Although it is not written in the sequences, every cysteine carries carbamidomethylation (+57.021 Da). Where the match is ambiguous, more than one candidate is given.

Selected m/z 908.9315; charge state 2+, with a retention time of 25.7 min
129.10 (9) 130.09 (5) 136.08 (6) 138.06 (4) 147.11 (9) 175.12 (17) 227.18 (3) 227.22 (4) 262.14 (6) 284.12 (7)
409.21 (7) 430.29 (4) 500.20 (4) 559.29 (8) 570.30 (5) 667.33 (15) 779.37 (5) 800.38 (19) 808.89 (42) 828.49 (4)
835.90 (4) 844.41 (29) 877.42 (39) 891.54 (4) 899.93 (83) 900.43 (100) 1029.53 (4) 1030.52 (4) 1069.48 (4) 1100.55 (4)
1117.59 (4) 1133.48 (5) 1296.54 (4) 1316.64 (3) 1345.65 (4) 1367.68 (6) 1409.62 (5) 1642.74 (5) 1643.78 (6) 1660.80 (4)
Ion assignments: 175.12 is y1; 284.12 is internal PGE; 430.29 is y3; 500.20 is internal PGESE; 559.29 is y10^2; 667.33 is y12^2; 800.38 is y15-NH3^2; 808.89 is y15^2; 835.90 is y16-NH3^2; 844.41 is y16^2; 899.93 is prec-H2O^2; 900.43 is prec-NH3^2; 1029.53 is y9-NH3; 1100.55 is y10-NH3; 1117.59 is y10; 1316.64 is y12-NH3; 1642.74 is b16
First choice: EAPGESEAGGLMEEVRR
Estimated confidence: highly likely, 90%
Modified residues: none
Formula: C73H121N23O29S
Precursor error: +3.5 ppm
Explained intensity: 70%
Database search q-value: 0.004
Protein's organism: Equus caballus

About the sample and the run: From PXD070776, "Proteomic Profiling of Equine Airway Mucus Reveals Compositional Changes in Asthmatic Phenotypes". The sample was sourced from Equus caballus. Conditions of this sample: material: airway mucus from bronchoalveolar lavage fluid; extract: Alcian Blue precipitated mucus pellet, FASP tryptic digest. Cleavage enzyme: trypsin. The mass spectrometer used was Q Exactive HF, with HCD as the fragmentation method.